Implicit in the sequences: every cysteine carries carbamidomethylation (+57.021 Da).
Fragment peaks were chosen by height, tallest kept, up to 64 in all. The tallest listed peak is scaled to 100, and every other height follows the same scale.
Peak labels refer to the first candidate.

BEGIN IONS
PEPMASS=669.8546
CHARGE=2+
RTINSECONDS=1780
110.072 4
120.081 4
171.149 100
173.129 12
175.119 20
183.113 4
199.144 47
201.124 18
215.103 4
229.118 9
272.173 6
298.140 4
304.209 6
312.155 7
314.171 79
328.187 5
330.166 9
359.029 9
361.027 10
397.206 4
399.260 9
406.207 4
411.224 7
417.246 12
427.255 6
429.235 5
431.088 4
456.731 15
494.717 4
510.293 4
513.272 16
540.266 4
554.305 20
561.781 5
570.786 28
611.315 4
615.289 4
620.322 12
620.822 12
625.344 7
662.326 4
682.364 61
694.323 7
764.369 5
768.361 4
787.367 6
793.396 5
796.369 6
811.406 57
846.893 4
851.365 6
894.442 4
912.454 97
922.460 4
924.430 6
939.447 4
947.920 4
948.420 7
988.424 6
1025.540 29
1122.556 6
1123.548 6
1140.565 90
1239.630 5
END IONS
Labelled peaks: {"175.119": "y1 +R", "417.246": "y3 +IE", "554.305": "y4 +H", "625.344": "y5 +A", "682.364": "y6 +G", "811.406": "y7 +E", "406.207": "y7++", "912.454": "y8 +T", "456.731": "y8++", "1025.540": "y9 +L", "513.272": "y9++", "1140.565": "y10 +D", "570.786": "y10++", "1239.630": "y11 +V", "620.322": "y11++", "199.144": "b2 +VV", "314.171": "b3 +D", "427.255": "b4 +L", "922.460": "b9", "793.396": "y7-H2O", "397.206": "y7-H2O++", "894.442": "y8-H2O", "1122.556": "y10-H2O", "1123.548": "y10-NH3", "561.781": "y10-H2O++", "611.315": "y11-H2O++", "510.293": "b5-H2O", "171.149": "a2", "399.260": "a4", "201.124": "DL-CO internal", "215.103": "VD internal", "229.118": "DL internal", "312.155": "DLT-H2O internal", "328.187": "VDL internal", "330.166": "DLT internal", "429.235": "VDLT internal", "110.072": "imm(H)", "620.822": "y11++ isotope"}
Proposed sequence: VVDLTEGAHIER [very strong]
Modifications: none; Intensity explained: 85%; Backbone bonds with an ion: 10 of 11; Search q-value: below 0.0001; Taxon: Cupriavidus necator; Neutral mass: 1337.695 Da

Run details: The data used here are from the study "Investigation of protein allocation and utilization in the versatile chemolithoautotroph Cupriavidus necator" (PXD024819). Sample origin: Cupriavidus necator H16. Experimental condition: strain: H16 (DSM 428); genome: GCA_000009285.2; material: whole cells; setting: chemostat steady state; medium: minimal medium, ammonium limitation (fructose carbon source); dilution rate: 0.25 per hour. Protein digestion was performed with trypsin. Instrument and fragmentation method: Q Exactive HF, HCD.